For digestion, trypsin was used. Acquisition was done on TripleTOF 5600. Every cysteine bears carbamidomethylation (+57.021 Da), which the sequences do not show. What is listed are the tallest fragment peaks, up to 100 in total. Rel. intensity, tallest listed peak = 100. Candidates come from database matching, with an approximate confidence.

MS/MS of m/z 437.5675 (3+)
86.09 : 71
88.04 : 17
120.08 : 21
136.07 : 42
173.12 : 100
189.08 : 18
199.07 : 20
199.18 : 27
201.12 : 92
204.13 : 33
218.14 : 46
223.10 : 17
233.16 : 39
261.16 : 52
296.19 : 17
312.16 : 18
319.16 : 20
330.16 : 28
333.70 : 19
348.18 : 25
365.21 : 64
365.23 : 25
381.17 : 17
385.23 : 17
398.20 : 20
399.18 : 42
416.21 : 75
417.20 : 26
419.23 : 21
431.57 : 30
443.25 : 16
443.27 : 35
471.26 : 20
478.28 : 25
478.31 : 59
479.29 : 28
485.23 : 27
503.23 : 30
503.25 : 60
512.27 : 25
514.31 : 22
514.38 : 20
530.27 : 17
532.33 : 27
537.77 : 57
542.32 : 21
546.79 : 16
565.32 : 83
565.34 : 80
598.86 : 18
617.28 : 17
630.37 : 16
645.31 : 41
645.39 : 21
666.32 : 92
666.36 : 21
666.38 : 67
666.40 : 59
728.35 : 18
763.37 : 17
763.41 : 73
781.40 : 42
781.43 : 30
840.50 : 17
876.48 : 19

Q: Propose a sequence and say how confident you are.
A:
1) SLESLDTSLFAK	99%

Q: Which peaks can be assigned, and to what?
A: 201.12 b2, 565.34 y5, 763.41 y7-H2O, 86.09 immonium L/I, 666.38 y6, 365.21 y3, 478.31 y4, 399.18 b4-H2O, 781.40 y7, 645.31 b6, 431.57 prec-H2O(3+), 330.16 b3, 417.20 b4, 512.27 b5-H2O, 120.08 immonium F, 876.48 y8-H2O, 333.70 y6(2+), 312.16 b3-H2O, 728.35 b7-H2O, 88.04 immonium D, 530.27 b5, 546.79 y10-H2O(2+), 443.25 LESL internal

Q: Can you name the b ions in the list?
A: b2, b3, b4, b5 and b6.